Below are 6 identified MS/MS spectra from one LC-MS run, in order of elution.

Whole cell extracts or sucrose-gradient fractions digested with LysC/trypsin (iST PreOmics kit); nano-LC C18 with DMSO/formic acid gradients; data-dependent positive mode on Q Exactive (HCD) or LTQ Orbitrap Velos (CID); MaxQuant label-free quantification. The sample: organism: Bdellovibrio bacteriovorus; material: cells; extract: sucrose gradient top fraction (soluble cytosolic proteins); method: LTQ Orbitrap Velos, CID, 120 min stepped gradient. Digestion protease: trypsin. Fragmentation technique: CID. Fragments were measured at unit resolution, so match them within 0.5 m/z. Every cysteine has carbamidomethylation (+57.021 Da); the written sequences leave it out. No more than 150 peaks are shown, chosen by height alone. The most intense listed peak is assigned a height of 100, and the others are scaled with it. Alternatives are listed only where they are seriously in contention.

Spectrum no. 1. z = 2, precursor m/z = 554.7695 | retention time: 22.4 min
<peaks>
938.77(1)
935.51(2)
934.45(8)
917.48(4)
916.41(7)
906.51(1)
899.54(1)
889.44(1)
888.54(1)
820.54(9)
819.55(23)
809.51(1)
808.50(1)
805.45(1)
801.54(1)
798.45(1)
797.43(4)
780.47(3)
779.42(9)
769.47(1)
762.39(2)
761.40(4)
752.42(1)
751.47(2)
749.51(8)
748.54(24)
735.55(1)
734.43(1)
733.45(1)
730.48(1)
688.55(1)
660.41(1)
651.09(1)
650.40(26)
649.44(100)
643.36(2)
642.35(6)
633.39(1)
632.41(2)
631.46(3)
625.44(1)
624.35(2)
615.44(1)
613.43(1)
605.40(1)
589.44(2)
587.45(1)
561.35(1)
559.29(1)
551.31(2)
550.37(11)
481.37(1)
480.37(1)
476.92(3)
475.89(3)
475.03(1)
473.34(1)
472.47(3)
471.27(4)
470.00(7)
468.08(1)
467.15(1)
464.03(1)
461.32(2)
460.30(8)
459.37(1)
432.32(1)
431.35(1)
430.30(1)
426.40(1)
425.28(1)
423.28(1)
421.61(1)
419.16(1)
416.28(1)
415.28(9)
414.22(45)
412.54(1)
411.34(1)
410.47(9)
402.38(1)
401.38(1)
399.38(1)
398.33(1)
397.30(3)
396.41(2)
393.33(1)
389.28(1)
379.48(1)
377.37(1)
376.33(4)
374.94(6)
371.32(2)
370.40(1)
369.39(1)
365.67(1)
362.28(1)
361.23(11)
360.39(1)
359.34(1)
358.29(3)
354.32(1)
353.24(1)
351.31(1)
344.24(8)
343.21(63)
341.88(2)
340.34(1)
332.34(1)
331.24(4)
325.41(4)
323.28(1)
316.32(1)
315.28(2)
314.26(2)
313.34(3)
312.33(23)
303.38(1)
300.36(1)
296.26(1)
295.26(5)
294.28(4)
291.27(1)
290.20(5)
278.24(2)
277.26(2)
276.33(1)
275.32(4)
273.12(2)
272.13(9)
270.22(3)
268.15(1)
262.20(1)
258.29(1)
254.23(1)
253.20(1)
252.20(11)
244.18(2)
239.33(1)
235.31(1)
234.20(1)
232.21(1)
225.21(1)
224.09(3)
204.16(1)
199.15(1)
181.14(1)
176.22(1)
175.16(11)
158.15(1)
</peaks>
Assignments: 175.16 y1; 272.13 b2-H2O; 290.20 b2; 294.28 y2-H2O; 295.26 y2-NH3; 312.33 y2; 325.41 y5++; 343.21 b3-H2O; 361.23 b3; 362.28 b3 M+1; 374.94 y6++; 410.47 y7++; 460.30 b4; 461.32 b4 M+1; 550.37 y4; 551.31 y4 M+1; 631.46 y5-H2O; 642.35 b6-H2O; 643.36 b6-H2O M+1; 649.44 y5; 650.40 y5 M+1; 748.54 y6; 749.51 y6 M+1; 779.42 b7-H2O; 780.47 b7-H2O M+1; 797.43 b7; 798.45 b7 M+1; 819.55 y7; 820.54 y7 M+1; 916.41 b8-H2O; 917.48 b8-H2O M+1; 934.45 b8; 935.51 b8 M+1
Peptide: ECAVVTHHR
Assignment confidence: 99%
Modifications: only the fixed ones
Chemical formula: C45H73N17O14S
Theoretical neutral mass: 1107.5244 Da
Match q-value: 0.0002
Protein: Proline--tRNA ligase (proS, Q6MIW2)

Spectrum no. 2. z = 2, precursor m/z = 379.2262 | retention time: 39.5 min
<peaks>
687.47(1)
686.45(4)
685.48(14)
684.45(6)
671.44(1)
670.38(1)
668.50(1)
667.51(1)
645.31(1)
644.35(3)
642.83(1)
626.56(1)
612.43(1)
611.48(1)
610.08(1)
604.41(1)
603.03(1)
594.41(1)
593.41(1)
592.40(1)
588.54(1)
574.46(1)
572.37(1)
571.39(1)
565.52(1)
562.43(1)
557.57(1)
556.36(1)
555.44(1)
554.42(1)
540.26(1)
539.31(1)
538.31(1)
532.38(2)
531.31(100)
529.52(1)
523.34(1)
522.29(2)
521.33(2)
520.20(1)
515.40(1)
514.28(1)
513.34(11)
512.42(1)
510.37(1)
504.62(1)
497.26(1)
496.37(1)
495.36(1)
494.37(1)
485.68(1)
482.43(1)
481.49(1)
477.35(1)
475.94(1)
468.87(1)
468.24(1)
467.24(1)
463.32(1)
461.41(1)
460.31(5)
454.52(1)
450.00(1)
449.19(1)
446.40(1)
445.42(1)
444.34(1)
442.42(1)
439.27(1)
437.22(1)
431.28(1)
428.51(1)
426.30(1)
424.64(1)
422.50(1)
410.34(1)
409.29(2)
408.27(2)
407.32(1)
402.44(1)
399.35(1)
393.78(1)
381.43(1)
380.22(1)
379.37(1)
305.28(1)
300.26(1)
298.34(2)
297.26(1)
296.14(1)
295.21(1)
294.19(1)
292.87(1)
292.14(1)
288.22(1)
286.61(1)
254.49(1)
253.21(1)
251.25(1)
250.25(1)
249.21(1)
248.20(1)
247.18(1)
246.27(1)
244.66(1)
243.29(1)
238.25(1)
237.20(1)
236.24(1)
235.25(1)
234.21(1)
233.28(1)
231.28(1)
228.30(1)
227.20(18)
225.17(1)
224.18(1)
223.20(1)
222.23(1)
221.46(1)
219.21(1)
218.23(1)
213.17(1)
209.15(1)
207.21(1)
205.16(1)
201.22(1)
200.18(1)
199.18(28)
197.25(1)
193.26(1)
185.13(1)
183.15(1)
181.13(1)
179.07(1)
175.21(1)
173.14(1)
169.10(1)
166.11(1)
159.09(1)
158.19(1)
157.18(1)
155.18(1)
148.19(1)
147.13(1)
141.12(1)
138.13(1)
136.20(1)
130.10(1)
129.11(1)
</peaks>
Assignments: 199.18 a2; 227.20 b2; 298.34 b3; 460.31 y4; 461.41 y4 M+1; 513.34 y5-H2O; 514.28 y5-H2O M+1; 531.31 y5; 532.38 y5 M+1; 644.35 y6; 645.31 y6 M+1
Peptide: LIATPDK
Assignment confidence: 95%
Modifications: none
Chemical formula: C34H60N8O11
Theoretical neutral mass: 756.4382 Da
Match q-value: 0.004

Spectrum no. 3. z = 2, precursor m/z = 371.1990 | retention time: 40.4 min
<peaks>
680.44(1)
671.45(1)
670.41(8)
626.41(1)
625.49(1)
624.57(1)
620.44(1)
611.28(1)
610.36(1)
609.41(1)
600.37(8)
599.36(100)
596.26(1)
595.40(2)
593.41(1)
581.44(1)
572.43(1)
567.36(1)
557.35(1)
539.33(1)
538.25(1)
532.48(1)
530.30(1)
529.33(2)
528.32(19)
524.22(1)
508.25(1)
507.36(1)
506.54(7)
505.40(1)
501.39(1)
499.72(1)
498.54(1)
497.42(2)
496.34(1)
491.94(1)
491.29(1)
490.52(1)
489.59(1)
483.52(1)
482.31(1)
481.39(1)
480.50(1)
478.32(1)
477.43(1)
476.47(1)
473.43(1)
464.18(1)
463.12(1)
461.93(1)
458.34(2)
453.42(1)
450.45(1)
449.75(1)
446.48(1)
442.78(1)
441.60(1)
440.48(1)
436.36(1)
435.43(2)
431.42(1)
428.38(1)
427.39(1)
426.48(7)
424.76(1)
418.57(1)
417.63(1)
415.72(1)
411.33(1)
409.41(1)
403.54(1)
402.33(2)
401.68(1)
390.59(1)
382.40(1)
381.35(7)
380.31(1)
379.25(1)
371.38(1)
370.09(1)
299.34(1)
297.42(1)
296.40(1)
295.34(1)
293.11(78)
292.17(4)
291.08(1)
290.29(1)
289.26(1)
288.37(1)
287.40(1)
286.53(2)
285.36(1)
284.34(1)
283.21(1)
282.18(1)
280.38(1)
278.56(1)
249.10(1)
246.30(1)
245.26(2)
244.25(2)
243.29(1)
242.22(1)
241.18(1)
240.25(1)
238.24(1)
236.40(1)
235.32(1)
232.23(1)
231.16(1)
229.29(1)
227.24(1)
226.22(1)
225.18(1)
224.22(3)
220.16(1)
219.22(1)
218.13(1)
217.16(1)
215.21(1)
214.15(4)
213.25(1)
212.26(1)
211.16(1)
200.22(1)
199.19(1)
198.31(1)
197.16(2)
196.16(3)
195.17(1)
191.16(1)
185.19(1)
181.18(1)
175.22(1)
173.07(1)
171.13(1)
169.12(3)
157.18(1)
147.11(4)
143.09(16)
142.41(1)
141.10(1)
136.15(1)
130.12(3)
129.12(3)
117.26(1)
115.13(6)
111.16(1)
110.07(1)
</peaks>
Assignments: 115.13 a2; 129.12 y1-H2O; 143.09 b2; 147.11 y1; 196.16 b3-H2O; 214.15 b3; 381.35 y3; 382.40 y3 M+1; 528.32 y4; 529.33 y4 M+1; 599.36 y5; 600.37 y5 M+1; 670.41 y6; 671.45 y6 M+1
Peptide: AAAFYAK
Assignment confidence: 99%
Modifications: none
Chemical formula: C36H52N8O9
Theoretical neutral mass: 740.3857 Da
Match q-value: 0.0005
Protein: PhnB-like domain-containing protein (B9G79_09670, A0A1Z3N8R5)

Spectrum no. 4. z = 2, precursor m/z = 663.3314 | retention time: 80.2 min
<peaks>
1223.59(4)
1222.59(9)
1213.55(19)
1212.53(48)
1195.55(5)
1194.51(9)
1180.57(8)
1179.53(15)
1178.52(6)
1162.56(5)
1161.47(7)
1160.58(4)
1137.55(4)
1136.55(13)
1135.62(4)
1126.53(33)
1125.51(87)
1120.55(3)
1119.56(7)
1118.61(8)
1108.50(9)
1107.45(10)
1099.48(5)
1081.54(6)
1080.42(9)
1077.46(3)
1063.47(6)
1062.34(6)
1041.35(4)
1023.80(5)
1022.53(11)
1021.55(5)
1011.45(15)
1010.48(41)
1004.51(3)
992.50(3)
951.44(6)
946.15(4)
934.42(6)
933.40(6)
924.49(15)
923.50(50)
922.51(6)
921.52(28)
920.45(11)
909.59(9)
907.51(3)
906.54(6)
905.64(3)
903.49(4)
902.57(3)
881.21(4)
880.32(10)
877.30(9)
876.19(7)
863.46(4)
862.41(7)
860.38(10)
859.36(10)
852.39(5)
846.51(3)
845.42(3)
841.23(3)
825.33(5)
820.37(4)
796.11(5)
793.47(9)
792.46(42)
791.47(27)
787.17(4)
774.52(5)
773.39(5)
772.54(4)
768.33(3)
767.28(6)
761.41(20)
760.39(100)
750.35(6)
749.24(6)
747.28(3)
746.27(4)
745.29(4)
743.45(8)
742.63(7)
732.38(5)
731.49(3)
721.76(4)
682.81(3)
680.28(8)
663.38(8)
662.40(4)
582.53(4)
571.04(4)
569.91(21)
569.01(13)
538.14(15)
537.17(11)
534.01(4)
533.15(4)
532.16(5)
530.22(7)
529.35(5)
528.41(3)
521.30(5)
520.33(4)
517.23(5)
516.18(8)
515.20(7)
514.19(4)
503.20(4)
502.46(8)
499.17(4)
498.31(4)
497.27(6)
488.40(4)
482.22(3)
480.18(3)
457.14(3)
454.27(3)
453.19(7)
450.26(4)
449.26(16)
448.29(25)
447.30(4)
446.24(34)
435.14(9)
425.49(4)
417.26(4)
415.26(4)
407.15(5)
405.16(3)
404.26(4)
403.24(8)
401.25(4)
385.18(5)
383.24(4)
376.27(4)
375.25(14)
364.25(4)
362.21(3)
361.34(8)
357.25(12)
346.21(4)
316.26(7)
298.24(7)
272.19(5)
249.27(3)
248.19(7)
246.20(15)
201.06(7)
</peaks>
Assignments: 201.06 b2; 246.20 y2; 357.25 y3-H2O; 375.25 y3; 376.27 y3 M+1; 385.18 b4-H2O; 403.24 b4; 446.24 y4; 447.30 y4 M+1; 538.14 a5; 680.28 b6; 743.45 y7-NH3; 749.24 b7-H2O; 760.39 y7; 761.41 y7 M+1; 767.28 b7; 768.33 b7 M+1; 862.41 b8-H2O; 863.46 b8-H2O M+1; 880.32 b8; 881.21 b8 M+1; 923.50 y8; 924.49 y8 M+1; 933.40 b9-H2O; 934.42 b9-NH3; 951.44 b9; 992.50 y9-H2O; 1010.48 y9; 1011.45 y9 M+1; 1080.42 b10; 1081.54 b10 M+1; 1125.51 y10; 1126.53 y10 M+1; 1161.47 b11-H2O; 1179.53 b11; 1180.57 b11 M+1; 1194.51 y11-H2O; 1212.53 y11; 1213.55 y11 M+1
Peptide: ISDSYNSLAEVK
Assignment confidence: 99%
Modifications: none
Chemical formula: C57H92N14O22
Theoretical neutral mass: 1324.6511 Da
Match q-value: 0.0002

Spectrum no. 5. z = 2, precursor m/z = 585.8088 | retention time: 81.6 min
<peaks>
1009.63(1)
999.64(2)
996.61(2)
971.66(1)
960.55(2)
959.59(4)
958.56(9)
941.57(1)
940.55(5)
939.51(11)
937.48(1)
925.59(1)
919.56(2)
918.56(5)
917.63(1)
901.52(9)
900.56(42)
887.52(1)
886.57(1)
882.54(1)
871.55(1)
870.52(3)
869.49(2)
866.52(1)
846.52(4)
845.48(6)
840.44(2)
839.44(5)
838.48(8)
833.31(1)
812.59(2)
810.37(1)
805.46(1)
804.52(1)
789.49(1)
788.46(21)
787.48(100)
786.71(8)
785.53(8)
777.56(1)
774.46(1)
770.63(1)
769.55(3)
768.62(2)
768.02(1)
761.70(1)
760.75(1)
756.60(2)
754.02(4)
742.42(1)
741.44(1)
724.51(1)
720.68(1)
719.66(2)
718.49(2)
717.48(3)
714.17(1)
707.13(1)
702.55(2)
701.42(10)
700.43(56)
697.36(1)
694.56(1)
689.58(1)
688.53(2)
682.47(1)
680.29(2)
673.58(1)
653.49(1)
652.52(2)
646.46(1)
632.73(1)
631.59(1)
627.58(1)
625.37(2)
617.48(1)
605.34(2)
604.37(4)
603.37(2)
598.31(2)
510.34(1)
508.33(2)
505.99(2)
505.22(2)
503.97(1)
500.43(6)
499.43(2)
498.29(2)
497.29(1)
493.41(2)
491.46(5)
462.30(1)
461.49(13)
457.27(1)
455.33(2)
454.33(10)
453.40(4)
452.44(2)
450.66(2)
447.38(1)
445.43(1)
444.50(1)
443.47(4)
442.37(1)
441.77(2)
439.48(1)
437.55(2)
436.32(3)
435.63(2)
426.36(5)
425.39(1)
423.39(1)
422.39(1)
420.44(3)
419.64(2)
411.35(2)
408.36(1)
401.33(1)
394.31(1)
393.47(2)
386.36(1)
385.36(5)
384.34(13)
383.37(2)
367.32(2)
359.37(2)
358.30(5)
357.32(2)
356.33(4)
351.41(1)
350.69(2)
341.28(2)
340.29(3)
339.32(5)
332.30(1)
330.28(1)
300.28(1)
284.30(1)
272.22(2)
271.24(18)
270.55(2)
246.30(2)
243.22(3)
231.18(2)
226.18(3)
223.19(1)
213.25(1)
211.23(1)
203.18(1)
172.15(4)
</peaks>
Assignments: 172.15 b2; 243.22 a3; 271.24 b3; 356.33 a4; 367.32 b4-NH3; 384.34 b4; 385.36 b4 M+1; 453.40 b5-H2O; 454.33 b5-NH3; 455.33 b5-NH3 M+1; 500.43 y9++; 700.43 y6; 701.42 y6 M+1; 769.55 y7-H2O; 770.63 y7-H2O M+1; 787.48 y7; 788.46 y7 M+1; 900.56 y8; 901.52 y8 M+1; 999.64 y9
Peptide: GNVISPEDIAR
Assignment confidence: 99%
Modifications: none
Chemical formula: C49H83N15O18
Theoretical neutral mass: 1169.6041 Da
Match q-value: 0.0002
Protein: Leucine--tRNA ligase (leuS, Q6MQU3)

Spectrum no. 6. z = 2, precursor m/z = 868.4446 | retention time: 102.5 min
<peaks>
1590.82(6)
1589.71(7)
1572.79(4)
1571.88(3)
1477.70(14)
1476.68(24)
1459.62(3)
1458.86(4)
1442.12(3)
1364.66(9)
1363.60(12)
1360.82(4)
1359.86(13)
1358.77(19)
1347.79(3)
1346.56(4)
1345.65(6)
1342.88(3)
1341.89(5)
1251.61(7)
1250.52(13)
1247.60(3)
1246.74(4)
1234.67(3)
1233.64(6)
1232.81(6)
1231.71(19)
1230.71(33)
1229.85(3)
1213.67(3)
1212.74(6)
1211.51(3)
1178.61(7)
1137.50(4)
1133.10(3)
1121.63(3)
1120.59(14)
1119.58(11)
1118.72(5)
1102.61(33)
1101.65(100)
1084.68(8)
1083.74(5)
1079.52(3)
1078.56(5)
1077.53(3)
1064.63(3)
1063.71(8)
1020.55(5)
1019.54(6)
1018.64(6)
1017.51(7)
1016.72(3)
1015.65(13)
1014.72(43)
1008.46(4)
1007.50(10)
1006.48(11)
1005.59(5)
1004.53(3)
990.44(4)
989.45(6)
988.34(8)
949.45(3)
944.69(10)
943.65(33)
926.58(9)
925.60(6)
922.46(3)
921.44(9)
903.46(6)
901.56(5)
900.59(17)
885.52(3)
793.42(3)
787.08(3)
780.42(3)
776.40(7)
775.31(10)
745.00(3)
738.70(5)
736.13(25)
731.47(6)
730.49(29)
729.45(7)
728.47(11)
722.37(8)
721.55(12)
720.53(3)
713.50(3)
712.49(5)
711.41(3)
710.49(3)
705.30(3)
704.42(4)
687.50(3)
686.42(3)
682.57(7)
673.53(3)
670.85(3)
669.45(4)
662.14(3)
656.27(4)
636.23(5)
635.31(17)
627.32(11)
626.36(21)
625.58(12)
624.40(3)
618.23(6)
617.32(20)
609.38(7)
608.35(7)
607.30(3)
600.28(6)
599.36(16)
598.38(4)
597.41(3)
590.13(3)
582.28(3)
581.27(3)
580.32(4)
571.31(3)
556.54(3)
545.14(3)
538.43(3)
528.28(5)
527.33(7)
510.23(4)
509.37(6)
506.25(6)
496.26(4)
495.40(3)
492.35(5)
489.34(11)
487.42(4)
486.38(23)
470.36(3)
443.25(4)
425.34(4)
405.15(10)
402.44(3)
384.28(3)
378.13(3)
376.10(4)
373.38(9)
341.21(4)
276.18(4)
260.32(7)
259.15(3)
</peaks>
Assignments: 260.32 y2; 373.38 y3; 378.13 b3; 486.38 y4; 487.42 y4 M+1; 506.25 b4; 599.36 y5; 600.28 y5 M+1; 617.32 b5-H2O; 635.31 b5; 636.23 b5 M+1; 710.49 y6-H2O; 728.47 y6; 729.45 y6 M+1; 775.31 b7-H2O; 921.44 b8; 922.46 b8 M+1; 925.60 y8-H2O; 926.58 y8-NH3; 943.65 y8; 944.69 y8 M+1; 1014.72 y9; 1015.65 y9 M+1; 1083.74 y10-H2O; 1084.68 y10-NH3; 1101.65 y10; 1102.61 y10 M+1; 1137.50 b10; 1212.74 y11-H2O; 1230.71 y11; 1231.71 y11 M+1; 1250.52 b11; 1251.61 b11 M+1; 1345.65 b12-H2O; 1358.77 y12; 1359.86 y12 M+1; 1363.60 b12; 1364.66 b12 M+1; 1476.68 b13; 1477.70 b13 M+1; 1572.79 b14-NH3; 1589.71 b14; 1590.82 b14 M+1
Peptide: TEM(ox)QESAQSEILILK
Assignment confidence: 99%
Modifications: oxidation on M3
Chemical formula: C73H126N18O28S
Theoretical neutral mass: 1734.8710 Da
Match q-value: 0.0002
Protein: Uncharacterized protein (B9G79_14770, A0A1Z3NBB9)